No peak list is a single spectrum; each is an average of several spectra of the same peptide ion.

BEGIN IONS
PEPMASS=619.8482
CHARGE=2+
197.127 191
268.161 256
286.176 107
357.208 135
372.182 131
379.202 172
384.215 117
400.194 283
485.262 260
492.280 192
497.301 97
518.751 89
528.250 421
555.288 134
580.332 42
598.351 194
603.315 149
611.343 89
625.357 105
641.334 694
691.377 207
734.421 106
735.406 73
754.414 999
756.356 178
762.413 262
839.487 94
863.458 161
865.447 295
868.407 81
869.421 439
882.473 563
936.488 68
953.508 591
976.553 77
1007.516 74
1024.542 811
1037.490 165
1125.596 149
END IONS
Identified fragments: y(3) +HPF at 400.194, y(4) +Q at 528.250, y(5) +L at 641.334, y(6) +L at 754.414, y(7) +Q at 882.473, y(8) +A at 953.508, y(9) +A at 1024.542, y(10) +T at 1125.596, b(3) +LTA at 286.176, b(4) +A at 357.208, b(5) +Q at 485.262, b(6) +L at 598.351, b(8) +LQ at 839.487, b(9) +H at 976.553, y(7)-17 at 865.447, y(8)-17 at 936.488, y(9)-17 at 1007.516, b(2)-18 at 197.127, b(3)-18 at 268.161, b(6)-18 at 580.332, int TAAQ at 372.182, int LQH at 379.202, int AAQL at 384.215, int LLQH at 492.280
Putative peptide: LTAAQLLQHPF - almost certain, 99%
Formula: C58H91N15O15
Theoretical neutral mass: 1237.6819 Da
Bonds covered: 9 of 10

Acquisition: Sampled organism(s): Zea mays. Fragmentation was done with CID.